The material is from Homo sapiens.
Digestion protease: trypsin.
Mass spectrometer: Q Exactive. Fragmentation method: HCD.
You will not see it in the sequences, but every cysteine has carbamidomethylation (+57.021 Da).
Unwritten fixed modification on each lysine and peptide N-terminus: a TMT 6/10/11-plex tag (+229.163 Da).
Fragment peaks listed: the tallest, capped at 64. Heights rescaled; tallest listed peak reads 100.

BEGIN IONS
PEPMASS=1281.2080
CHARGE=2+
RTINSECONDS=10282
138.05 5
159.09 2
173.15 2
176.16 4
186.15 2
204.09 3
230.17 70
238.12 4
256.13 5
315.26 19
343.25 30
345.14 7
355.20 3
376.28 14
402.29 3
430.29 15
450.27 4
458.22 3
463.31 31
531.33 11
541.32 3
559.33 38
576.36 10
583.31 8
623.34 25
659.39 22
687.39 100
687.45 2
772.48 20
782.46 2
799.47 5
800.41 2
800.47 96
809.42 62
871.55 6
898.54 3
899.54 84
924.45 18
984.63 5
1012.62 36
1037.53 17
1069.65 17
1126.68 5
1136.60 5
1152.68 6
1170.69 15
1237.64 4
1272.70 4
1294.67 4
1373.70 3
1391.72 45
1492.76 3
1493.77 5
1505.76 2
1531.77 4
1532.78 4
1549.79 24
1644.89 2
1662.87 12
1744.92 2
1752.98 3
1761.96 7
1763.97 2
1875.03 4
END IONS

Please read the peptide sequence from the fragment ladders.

The precursor m/z of 1281.2080 at charge 2+ translates to a neutral mass of 2560.401 Da.

y ions read from the C-terminal end; the starting point is water plus a proton (19.018):
y1 376.28: +357.26 = K(+229.16)
y2 463.31: +87.03 = S
y3 623.34: +160.03 = C(+57.02)
y4 809.42: +186.08 = W
y5 924.45: +115.03 = D
y6 1037.53: +113.08 = L/I
y7 1136.60: +99.07 = V
y8 1237.64: +101.04 = T
y9 1294.67: +57.03 = G
y10 1391.72: +97.05 = P
y11 1492.76: +101.04 = T
y12 1549.79: +57.03 = G
y13 1662.87: +113.08 = L/I
y15 1875.03: +212.16 = a mass that would fit L/I + V
How far from the last y ion to MH+? 686.38 = a stretch of undetermined residues

b series | from N-terminus | start H+ (1.007):
b1 343.25: +342.24 = L/I with the terminal +229.16
b2 430.29: +87.04 = S
b3 559.33: +129.04 = E
b4 687.39: +128.06 = Q
b5 800.47: +113.08 = L/I
b6 899.54: +99.07 = V
b7 1012.62: +113.08 = L/I
b8 1069.65: +57.03 = G
b9 1170.69: +101.04 = T

We match the spectrum to ISEQIVIGTPGTVLDWCSK, calculated mass 2560.398 Da. The steps do not tell L from I, so the letters chosen there are not shown by the ladders.

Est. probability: 99%
Matched peaks: 159.09 = immonium W | 230.17 = tag ion | 238.12 = int GTP-18 | 256.13 = int GTP | 315.26 = a1 | 343.25 = b1 | 345.14 = int SEQ | 355.20 = int PGTV | 376.28 = y1 | 402.29 = a2 | 430.29 = b2 | 458.22 = int SEQI | 463.31 = y2 | 531.33 = a3 | 541.32 = b3-18 | 559.33 = b3 | 583.31 = int PGTVLD | 623.34 = y3 | 659.39 = a4 | 687.39 = b4 | 772.48 = a5 | 782.46 = b5-18 | 800.47 = b5 | 809.42 = y4 | 871.55 = a6 | 899.54 = b6 | 924.45 = y5 | 984.63 = a7 | 1012.62 = b7 | 1037.53 = y6 | 1069.65 = b8 | 1136.60 = y7 | 1152.68 = b9-18 | 1170.69 = b9 | 1237.64 = y8 | 1272.70 = p-17(2+) | 1294.67 = y9 | 1373.70 = y10-18 | 1391.72 = y10 | 1492.76 = y11 | 1493.77 = y11 13C | 1531.77 = y12-18 | 1532.78 = y12-18 13C | 1549.79 = y12 | 1662.87 = y13 | 1744.92 = y14-17 | 1875.03 = y15